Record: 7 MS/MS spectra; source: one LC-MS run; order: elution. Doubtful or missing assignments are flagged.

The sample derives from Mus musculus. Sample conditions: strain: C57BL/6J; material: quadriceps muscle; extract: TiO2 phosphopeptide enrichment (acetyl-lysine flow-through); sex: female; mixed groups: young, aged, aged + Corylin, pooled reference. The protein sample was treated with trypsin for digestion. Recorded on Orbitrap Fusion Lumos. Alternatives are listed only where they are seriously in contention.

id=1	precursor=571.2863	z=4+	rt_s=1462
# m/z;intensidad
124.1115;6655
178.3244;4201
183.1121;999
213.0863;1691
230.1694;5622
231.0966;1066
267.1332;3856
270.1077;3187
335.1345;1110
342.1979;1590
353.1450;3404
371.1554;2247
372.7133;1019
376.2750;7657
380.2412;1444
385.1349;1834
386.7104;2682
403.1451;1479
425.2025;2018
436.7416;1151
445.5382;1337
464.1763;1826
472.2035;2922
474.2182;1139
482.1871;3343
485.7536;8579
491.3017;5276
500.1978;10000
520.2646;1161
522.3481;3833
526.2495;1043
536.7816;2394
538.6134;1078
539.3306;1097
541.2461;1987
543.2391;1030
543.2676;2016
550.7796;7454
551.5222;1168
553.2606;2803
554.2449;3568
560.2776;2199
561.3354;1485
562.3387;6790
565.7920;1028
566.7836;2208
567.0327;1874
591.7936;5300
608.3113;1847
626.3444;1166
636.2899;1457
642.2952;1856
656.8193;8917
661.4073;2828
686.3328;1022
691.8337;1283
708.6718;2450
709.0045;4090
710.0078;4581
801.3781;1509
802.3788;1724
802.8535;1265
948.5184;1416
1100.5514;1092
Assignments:
  230.1694 intact tag
  270.1077 int PDG
  371.1554 int PDGT
  376.2750 y1
  386.7104 b4²⁺
  485.7536 y7²⁺
  491.3017 y2
  543.2676 y8²⁺
  550.7796 b7²⁺
  562.3387 y3
  566.7836 precursor-H2O⁴⁺
  567.0327 precursor-NH3⁴⁺
  591.7936 y9²⁺
  626.3444 b3-NH3
  656.8193 b9²⁺
  661.4073 y4
  691.8337 y11²⁺
  802.8535 b12-NH3²⁺
  1100.5514 b7
Putative peptide: [TMT6plex]-QREEQAEPDGTEVADK[TMT6plex] with a sodium ion in place of a proton (+21.982 Da); the site is not settled
How sure: 90%
Alternatives: nothing close
Neutral mass: 2281.116 Da

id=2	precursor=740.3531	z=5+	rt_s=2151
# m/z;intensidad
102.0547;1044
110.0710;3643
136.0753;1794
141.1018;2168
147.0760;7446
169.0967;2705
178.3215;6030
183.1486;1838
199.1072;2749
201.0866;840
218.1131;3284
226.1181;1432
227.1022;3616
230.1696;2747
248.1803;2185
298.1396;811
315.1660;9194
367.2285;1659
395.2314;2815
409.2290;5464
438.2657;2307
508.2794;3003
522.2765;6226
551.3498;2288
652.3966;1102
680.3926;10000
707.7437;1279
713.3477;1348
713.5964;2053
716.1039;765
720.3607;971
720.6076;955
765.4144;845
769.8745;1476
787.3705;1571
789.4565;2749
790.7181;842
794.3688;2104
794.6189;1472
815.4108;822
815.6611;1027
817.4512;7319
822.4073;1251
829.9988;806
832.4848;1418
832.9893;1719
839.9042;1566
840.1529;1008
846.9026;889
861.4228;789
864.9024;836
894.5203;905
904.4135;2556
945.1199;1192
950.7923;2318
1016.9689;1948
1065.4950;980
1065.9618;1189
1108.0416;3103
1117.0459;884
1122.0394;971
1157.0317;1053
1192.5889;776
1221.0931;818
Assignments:
  102.0547 imm E
  110.0710 imm H
  141.1018 int PA-CO
  147.0760 y1
  169.0967 int PA
  199.1072 int TP
  201.0866 y2-NH3
  218.1131 y2
  226.1181 int PQ
  227.1022 int PE
  230.1696 intact tag
  298.1396 y3-NH3
  315.1660 y3
  367.2285 b1
  409.2290 b5²⁺
  438.2657 b2
  508.2794 y5-NH3
  522.2765 b7²⁺
  551.3498 b3
  652.3966 a4
  680.3926 b4
  789.4565 a5
  817.4512 b5
  864.9024 b13²⁺
Putative peptide: [TMT6plex]-HALEHPEPESEQN[Deamidated]GLERPGS[Phospho]GRETPQPIPAQ
How sure: 70%
Alternatives: [TMT6plex]-HALEHPEPESEQNGLERPGSGRET[Phospho]PQPIPAQ isolated at M+1 [10%]
Neutral mass: 3696.729 Da

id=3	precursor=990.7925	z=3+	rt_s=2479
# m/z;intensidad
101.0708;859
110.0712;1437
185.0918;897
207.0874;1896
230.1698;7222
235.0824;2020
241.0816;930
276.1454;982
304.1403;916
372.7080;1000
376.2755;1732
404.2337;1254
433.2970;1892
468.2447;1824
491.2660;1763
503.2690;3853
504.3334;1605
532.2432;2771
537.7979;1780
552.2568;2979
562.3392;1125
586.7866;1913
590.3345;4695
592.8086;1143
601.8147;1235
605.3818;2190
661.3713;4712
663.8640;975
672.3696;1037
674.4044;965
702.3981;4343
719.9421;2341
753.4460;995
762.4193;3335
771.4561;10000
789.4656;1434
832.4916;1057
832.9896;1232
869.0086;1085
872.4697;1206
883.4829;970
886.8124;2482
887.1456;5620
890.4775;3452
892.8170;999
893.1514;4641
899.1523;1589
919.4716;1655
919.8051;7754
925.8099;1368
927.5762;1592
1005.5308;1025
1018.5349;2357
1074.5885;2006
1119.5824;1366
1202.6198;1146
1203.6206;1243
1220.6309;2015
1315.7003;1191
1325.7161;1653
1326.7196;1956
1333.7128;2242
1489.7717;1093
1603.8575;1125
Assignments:
  101.0708 imm Q
  110.0712 imm H
  230.1698 intact tag
  376.2755 y1
  404.2337 b2
  433.2970 y2
  491.2660 b3
  504.3334 y3
  562.3392 a4
  586.7866 y9-H3PO4²⁺
  590.3345 b4
  605.3818 y4
  661.3713 b5
  674.4044 y5-H3PO4
  762.4193 b6
  771.4561 y6-H3PO4
  872.4697 b7-H2O
  890.4775 b7
  1018.5349 b8
  1119.5824 b9
  1202.6198 b10-H2O
  1203.6206 b10-H2O iso1
  1220.6309 b10
  1315.7003 b11-H2O
  1333.7128 b11
  1489.7717 b13-H3PO4
Putative peptide: [TMT6plex]-SSSVATQQTTLSS[Phospho]IPS[Phospho]HPS[Phospho]TAGK[TMT6plex]
How sure: 60%
Alternatives: [TMT6plex]-SSSVATQQTTLS[Phospho]SIPS[Phospho]HPS[Phospho]TAGK[TMT6plex] [30%]
The peaks do not settle the modification site.
Neutral mass: 2969.356 Da

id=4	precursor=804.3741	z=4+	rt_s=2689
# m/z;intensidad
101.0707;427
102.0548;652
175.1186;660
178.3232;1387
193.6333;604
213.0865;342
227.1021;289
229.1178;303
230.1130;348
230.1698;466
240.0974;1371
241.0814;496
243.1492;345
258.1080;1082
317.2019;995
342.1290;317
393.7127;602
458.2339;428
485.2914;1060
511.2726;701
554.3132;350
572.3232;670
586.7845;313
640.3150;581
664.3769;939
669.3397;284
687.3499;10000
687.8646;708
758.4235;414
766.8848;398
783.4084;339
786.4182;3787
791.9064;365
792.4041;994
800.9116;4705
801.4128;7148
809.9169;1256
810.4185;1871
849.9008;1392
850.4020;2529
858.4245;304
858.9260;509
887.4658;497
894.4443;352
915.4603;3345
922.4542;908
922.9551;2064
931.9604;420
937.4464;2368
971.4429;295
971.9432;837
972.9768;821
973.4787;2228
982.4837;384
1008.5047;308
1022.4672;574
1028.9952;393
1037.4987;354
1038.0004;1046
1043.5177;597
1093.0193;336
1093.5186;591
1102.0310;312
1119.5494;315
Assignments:
  101.0707 imm Q
  102.0548 imm E
  175.1186 y1
  213.0865 int DP
  227.1021 int PE
  229.1178 int VQ[Deamidated]
  230.1130 int TGA
  230.1698 intact tag
  258.1080 int Q[Deamidated]Q
  317.2019 b1
  342.1290 int DPE
  485.2914 b3
  511.2726 y4
  554.3132 b4-H2O
  572.3232 b4
  640.3150 y5
  669.3397 b5-H2O
  687.3499 b5
  687.8646 y12-H3PO4²⁺
  758.4235 a6
  786.4182 b6
  800.9116 y14-H3PO4²⁺
  801.4128 y14-H3PO4²⁺ iso1
  849.9008 y14²⁺
  850.4020 y14²⁺ iso1
  858.4245 y15-H3PO4²⁺
  858.9260 y15-H3PO4²⁺ iso1
  887.4658 a7
  915.4603 b7
  922.4542 y17-H3PO4²⁺
  937.4464 y8
  971.4429 y17²⁺
  972.9768 y18-H3PO4²⁺
  1037.4987 y19-H3PO4²⁺
  1043.5177 b8
  1119.5494 y10-H3PO4
Putative peptide: [TMT6plex]-SPASDVQ[Deamidated]QETGADPEVRLS[Phospho]PAEEAHQR
How sure: 90%
Alternatives: nothing close
Elemental formula: C127[13C]4H210N38[15N]O53P
Backbone bonds with an ion: 13 of 26
Neutral mass: 3213.467 Da

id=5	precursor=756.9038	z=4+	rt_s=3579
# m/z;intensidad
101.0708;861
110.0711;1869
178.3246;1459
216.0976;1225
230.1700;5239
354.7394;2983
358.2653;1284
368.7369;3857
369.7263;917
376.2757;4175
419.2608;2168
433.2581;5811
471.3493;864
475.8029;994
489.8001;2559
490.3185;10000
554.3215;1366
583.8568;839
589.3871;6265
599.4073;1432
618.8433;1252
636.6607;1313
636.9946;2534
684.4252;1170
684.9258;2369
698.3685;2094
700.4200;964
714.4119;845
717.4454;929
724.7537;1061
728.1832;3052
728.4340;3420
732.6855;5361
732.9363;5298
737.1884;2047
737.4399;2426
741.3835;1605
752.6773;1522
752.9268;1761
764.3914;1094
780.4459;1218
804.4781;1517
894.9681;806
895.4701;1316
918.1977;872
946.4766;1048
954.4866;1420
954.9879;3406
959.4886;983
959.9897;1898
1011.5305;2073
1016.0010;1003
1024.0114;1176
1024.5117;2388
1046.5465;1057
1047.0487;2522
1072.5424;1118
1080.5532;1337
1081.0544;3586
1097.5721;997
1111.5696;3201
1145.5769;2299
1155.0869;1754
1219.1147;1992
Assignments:
  101.0708 imm Q
  110.0711 imm H
  230.1700 intact tag
  358.2653 b1
  368.7369 b4²⁺
  376.2757 y1
  433.2581 b5²⁺
  471.3493 b2
  489.8001 b6²⁺
  490.3185 y2
  554.3215 b7²⁺
  589.3871 y3
  599.4073 b3
  618.8433 b8²⁺
  636.6607 b14³⁺
  636.9946 b14³⁺ iso1
  700.4200 y4-NH3
  717.4454 y4
  804.4781 y5
  894.9681 y14²⁺
  895.4701 y14²⁺ iso1
  954.4866 b14²⁺
  959.4886 y15²⁺
  959.9897 y15²⁺ iso1
  1024.0114 y16²⁺
  1024.5117 y16²⁺ iso1
  1046.5465 b16²⁺
  1047.0487 b16²⁺ iso1
  1080.5532 y17²⁺
  1145.5769 b18-H2O²⁺
Putative peptide: [TMT6plex]-KIQHELEEAEERADIAESQVNK[TMT6plex]
How sure: 55%
Alternatives: K[TMT6plex]IQHELEEAEERADIAESQVNK[TMT6plex] [20%]; K[TMT6plex]LQHELEEAEERADIAESQVNK[TMT6plex] [20%]
Neutral mass: 3023.586 Da

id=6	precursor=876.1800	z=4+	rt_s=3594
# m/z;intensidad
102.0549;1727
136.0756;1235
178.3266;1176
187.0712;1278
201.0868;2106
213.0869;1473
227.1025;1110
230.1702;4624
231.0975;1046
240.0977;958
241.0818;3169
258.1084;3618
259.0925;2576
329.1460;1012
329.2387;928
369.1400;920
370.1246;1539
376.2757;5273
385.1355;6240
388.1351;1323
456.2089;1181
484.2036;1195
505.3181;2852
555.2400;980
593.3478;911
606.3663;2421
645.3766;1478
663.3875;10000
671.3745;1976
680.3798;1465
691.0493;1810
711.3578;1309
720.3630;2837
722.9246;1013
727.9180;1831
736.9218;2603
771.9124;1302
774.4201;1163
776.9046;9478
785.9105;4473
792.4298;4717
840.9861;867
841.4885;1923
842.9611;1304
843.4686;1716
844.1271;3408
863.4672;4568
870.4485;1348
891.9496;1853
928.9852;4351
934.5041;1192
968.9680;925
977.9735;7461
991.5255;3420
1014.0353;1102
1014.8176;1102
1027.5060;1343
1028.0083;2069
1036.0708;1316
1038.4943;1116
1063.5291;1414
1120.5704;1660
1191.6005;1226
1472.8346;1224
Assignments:
  102.0549 imm E
  187.0712 int GE
  201.0868 int EA
  213.0869 int PN[Deamidated]
  230.1702 intact tag
  231.0975 int TE
  240.0977 int AGE-H2O
  241.0818 int EE-H2O
  258.1084 int AGE
  259.0925 int EE
  329.1460 int AGEA
  329.2387 b1
  376.2757 y1
  385.1355 int PN[Deamidated]GD
  484.2036 int PN[Deamidated]GDV
  505.3181 y2
  555.2400 int PN[Deamidated]GDVA
  593.3478 b7-H3PO4²⁺
  606.3663 y3
  645.3766 y4-H2O
  663.3875 y4
  680.3798 b9-H3PO4²⁺
  720.3630 b9-H2O²⁺
  736.9218 b10-H3PO4²⁺
  774.4201 y5-H2O
  776.9046 b10-H2O²⁺
  785.9105 b10²⁺
  792.4298 y5
  842.9611 b12-H3PO4²⁺
  843.4686 b12-H3PO4²⁺ iso1
  863.4672 y6
  891.9496 b12²⁺
  928.9852 b14-H3PO4²⁺
  934.5041 y7
  968.9680 b14-H2O²⁺
  977.9735 b14²⁺
  991.5255 y8
  1014.0353 b16-H3PO4²⁺
  1027.5060 b15²⁺
  1028.0083 b15²⁺ iso1
  1120.5704 y9
  1191.6005 y10
  1472.8346 b10-H3PO4
Putative peptide: [TMT6plex]-VT[Phospho]K[TMT6plex]SEEASSLPN[Deamidated]GDVAGEAEGAAEGTEK[TMT6plex]
How sure: 90%
Alternatives: nothing close
Elemental formula: C135[13C]12H241N33[15N]3O59P
Backbone bonds with an ion: 15 of 27
Neutral mass: 3500.691 Da

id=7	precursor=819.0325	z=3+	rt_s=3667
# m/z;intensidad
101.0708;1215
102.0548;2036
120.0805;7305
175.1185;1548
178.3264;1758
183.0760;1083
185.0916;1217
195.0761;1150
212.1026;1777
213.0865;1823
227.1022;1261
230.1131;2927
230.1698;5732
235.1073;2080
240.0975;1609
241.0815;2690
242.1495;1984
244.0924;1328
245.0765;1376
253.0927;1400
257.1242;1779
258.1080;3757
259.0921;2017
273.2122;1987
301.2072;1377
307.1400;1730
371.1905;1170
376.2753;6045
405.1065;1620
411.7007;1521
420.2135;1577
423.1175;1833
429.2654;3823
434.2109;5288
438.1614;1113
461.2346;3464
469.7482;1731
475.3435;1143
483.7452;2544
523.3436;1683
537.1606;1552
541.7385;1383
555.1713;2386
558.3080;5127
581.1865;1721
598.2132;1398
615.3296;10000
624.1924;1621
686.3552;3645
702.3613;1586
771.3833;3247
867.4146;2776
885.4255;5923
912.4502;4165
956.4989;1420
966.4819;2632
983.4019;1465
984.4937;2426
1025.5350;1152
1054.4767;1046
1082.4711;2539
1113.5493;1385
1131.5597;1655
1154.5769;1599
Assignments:
  101.0708 imm Q
  102.0548 imm E
  120.0805 imm F
  230.1698 intact tag
  258.1080 y2-H2O
  259.0921 y2-NH3
  273.2122 a1
  301.2072 b1
  371.1905 y3-H2O
  429.2654 b3
  558.3080 b4
  615.3296 b5
  702.3613 b6
  771.3833 b7-H3PO4
  885.4255 b8-H3PO4
  983.4019 b8
  984.4937 b9-H3PO4
  1054.4767 a9
  1082.4711 b9
  1131.5597 b10-H3PO4
Putative peptide: [TMT6plex]-AGAEGSS[Phospho]NVFSMFDQTQIQE
How sure: 85%
Alternatives: nothing close
Elemental formula: C98[13C]4H157N25[15N]O40PS
Backbone bonds with an ion: 7 of 19
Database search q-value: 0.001
Neutral mass: 2454.076 Da